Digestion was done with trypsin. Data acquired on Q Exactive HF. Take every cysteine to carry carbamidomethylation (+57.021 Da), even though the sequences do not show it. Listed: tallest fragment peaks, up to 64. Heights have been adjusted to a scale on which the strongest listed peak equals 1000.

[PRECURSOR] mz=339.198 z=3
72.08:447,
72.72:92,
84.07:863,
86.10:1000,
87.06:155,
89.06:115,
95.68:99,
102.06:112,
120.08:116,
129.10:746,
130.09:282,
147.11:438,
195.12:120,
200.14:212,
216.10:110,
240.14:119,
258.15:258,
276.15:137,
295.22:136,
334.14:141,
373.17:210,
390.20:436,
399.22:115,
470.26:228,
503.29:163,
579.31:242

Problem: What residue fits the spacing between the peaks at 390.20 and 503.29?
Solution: Observed difference: 113.09. Matching residue: leucine or isoleucine (L/I). Residue mass: 113.08.

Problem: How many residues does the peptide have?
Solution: The peptide has 9 residues.

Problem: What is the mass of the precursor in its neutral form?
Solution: It is 1014.572 Da, since (m/z − 1.00728) × 3 gives that value.

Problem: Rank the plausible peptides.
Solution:
- AKLEALNEK	0.99

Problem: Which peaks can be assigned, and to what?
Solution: 86.10 (immonium L/I), 129.10 (y1-H2O), 147.11 (y1), 390.20 (y3), 130.09 (y1-NH3), 258.15 (y2-H2O), 200.14 (b2), 373.17 (y3-NH3), 503.29 (y4), 87.06 (immonium N), 102.06 (immonium E)

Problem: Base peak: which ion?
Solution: m/z 86.10: immonium L/I, the immonium ion of leucine or isoleucine.